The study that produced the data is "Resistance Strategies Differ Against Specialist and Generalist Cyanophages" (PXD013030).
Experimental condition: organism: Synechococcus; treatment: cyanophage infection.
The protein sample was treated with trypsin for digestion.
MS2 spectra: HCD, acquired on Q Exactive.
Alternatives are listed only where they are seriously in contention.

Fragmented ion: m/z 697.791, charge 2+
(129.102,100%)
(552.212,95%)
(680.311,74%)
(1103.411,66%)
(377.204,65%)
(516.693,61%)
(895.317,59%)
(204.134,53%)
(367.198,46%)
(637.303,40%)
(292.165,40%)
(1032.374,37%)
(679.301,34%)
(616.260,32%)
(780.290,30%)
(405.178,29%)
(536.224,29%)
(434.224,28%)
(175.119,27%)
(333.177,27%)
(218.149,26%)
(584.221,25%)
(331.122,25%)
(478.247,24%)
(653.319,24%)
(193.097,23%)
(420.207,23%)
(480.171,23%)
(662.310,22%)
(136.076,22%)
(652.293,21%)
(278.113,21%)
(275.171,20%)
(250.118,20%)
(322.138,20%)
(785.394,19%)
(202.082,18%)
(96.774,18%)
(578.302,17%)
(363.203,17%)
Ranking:
1. YKAHDEDNSC(cam)R: 99%
Mods: carbamidomethylation on C10
Calculated monoisotopic mass: 1393.5681 Da
Share of listed intensity explained: 37%
Measured neutral mass: 1393.567 Da
Annotated peaks: imm(Y) = 136.076 | y1 = 175.119 | b2 = 292.165 | b3 = 363.203 | y8^2 = 516.693 | y4 = 536.224 | y9^2 = 552.212 | y10^2 = 616.260 | y6 = 780.290 | y7 = 895.317 | y8 = 1032.374 | y9 = 1103.411